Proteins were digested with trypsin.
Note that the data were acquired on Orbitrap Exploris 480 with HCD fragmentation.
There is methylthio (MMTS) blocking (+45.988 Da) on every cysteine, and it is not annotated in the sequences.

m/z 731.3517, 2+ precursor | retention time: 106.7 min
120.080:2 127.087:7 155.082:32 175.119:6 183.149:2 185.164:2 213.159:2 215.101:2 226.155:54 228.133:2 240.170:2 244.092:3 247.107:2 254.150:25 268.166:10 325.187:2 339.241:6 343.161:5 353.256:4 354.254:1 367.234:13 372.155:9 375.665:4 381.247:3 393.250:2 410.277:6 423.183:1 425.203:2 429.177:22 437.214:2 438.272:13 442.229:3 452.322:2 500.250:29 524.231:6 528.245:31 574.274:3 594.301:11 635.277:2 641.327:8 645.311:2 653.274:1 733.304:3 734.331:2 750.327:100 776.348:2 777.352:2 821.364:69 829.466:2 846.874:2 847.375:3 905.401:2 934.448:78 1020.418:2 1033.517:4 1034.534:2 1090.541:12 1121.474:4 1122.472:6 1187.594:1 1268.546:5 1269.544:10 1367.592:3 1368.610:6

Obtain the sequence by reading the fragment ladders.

Precursor: m/z 731.3517; charge: 2+; neutral mass: 1460.689 Da.

The y ions, taken from the C-terminus, build up from water plus a proton (19.018):
y1 175.119: +156.101 = R
y3 423.183: +248.064 = a gap, perhaps C(+45.99) + V, or M(+15.99) + T
y4 524.231: +101.048 = T
y5 653.274: +129.043 = E
y6 750.327: +97.053 = P
y7 821.364: +71.037 = A
y8 934.448: +113.084 = L/I
y9 1033.517: +99.069 = V
y10 1090.541: +57.024 = G
y11 1187.594: +97.053 = P
Difference between MH+ and the last y ion: 274.10 = a gap consistent with H + H

Reading from the N-terminal end, the b series starts at a proton (1.007):
b 372.155: +371.148 = residues left unassigned
b 429.177: +57.022 = G
b 528.245: +99.068 = V
b 641.327: +113.082 = L/I

These singly charged ions give only part of the sequence: <gap 274.10>PGVLAPET<gap 248.064>R. Mass does not tell L from I, so L stands for either.

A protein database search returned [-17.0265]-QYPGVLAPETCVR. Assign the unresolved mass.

[-17.0265]-QY weighs 274.095, for the gap of 274.10.
C[+45.9877]V weighs 248.065, for the gap of 248.064.
The whole peptide comes to 1460.679 Da, against 1460.689 measured.

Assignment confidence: firm
Ions assigned: 175.119 y1, 423.183 y3, 524.231 y4, 653.274 y5, 750.327 y6, 375.665 y6^2, 821.364 y7, 934.448 y8, 1033.517 y9, 1090.541 y10, 1187.594 y11, 594.301 y11^2, 372.155 b3, 429.177 b4, 528.245 b5, 641.327 b6, 733.304 y6-NH3, 247.107 a2, 500.250 a5, 127.087 int PG-CO, 155.082 int PG, 185.164 int VL-CO, 213.159 int VL, 254.150 int PGV, 367.234 int PGVL, 381.247 int VLAP, 438.272 int PGVLA